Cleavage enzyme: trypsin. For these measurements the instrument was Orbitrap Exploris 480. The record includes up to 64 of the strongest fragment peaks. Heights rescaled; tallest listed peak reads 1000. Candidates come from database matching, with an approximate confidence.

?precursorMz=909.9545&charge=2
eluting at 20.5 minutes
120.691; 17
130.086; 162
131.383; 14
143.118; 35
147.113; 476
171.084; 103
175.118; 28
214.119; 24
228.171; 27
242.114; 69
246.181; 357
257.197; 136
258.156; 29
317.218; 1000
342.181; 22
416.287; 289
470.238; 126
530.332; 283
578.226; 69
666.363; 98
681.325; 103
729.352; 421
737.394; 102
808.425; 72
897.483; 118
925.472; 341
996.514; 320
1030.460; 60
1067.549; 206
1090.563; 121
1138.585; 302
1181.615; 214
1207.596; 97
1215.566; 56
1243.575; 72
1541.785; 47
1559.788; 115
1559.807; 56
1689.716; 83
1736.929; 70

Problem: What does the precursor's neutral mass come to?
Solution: 1817.894 Da, from (m/z − 1.00728) × 2.

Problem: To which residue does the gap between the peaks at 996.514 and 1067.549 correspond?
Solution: The gap comes to 71.035. The residue that fits is alanine (A), residue mass 71.037.

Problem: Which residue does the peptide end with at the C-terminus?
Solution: Lysine, symbol K.

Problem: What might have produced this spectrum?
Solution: STAPDTRPVAAAC(+47.98)NVAVK - highly likely, 90%

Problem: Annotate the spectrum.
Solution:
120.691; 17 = ?
130.086; 162 = y1-NH3
131.383; 14 = ?
143.118; 35 = ?
147.113; 476 = y1
171.084; 103 = ?
175.118; 28 = ?
214.119; 24 = internal NV
228.171; 27 = y2-H2O
242.114; 69 = b3-H2O
246.181; 357 = y2
257.197; 136 = ?
258.156; 29 = internal TR
317.218; 1000 = y3
342.181; 22 = ?
416.287; 289 = y4
470.238; 126 = internal PDTR
530.332; 283 = y5
578.226; 69 = ?
666.363; 98 = ?
681.325; 103 = y6
729.352; 421 = b7
737.394; 102 = ?
808.425; 72 = ?
897.483; 118 = a9
925.472; 341 = b9
996.514; 320 = b10
1030.460; 60 = ?
1067.549; 206 = b11
1090.563; 121 = y11
1138.585; 302 = b12
1181.615; 214 = ?
1207.596; 97 = ?
1215.566; 56 = ?
1243.575; 72 = ?
1541.785; 47 = y15-H2O
1559.788; 115 = y15
1559.807; 56 = ?
1689.716; 83 = ?
1736.929; 70 = ?

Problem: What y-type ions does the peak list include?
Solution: y1, y2, y3, y4, y5, y6, y11 and y15.